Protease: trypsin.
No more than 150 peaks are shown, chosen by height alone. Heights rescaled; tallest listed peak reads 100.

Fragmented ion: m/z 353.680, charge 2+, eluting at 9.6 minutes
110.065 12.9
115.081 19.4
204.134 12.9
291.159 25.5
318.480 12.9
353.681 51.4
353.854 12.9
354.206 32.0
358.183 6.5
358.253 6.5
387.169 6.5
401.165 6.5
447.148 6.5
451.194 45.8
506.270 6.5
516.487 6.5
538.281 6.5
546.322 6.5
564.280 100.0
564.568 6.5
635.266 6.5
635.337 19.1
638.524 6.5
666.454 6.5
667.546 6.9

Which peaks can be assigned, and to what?
204.134 = y2+, 451.194 = y4+, 564.280 = y5+, 353.681 = precursor++

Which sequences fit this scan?
AAIC[Carbamidomethyl]SGK, probability 95%

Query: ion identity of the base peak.
m/z 564.280 is due to y5+, that is, the last 5 residues (ICSGK), charge 1+.

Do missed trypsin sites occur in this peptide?
There are none.

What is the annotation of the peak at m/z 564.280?
At m/z 564.280: y5+, corresponding to the last 5 residues (ICSGK), charge 1+.

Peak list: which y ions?
y2, y4 and y5.